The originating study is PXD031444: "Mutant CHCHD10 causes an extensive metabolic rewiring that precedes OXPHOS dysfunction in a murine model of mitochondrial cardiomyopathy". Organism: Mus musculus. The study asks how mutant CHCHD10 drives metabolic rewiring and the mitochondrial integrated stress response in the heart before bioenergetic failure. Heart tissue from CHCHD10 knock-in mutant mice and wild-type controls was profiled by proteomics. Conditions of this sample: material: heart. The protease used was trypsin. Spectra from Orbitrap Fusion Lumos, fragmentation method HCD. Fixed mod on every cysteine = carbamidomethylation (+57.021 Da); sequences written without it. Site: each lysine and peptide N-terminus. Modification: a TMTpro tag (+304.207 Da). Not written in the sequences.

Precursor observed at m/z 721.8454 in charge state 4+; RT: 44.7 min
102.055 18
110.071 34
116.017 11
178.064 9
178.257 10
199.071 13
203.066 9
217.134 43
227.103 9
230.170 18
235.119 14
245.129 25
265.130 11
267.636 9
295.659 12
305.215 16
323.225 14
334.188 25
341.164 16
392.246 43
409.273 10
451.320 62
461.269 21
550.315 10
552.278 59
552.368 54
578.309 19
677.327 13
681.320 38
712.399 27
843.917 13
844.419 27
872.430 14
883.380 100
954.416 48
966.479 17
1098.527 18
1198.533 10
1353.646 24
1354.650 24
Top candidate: SCESDAPFPVHPGTPECCTK
Reliability: 99%
Molecular formula: C110[13C]14H192N28[15N]4O40S3 | Calculated mass: 2883.3487 Da | Intensity explained: 78% | Bonds covered: 12 of 19 | Taxon: Mus musculus | Precursor neutral mass: 2883.352 Da
Fragment matches:
102.055: E immonium
110.071: H immonium
203.066: internal SD
217.134: internal PF-CO
227.103: internal PE
235.119: internal HP
245.129: internal PF
305.215: tag ion
334.188: internal PVH
392.246: b(1)
451.320: y(1)
552.278: b(2)
552.368: y(2)
578.309: internal PFPVH
677.327: y(9)^2
681.320: b(3)
712.399: y(3)
843.917: y(12)^2
872.430: y(4)
883.380: b(5)
954.416: b(6)
1098.527: y(6)
1198.533: b(8)
1353.646: y(9)
1354.650: y(9)+i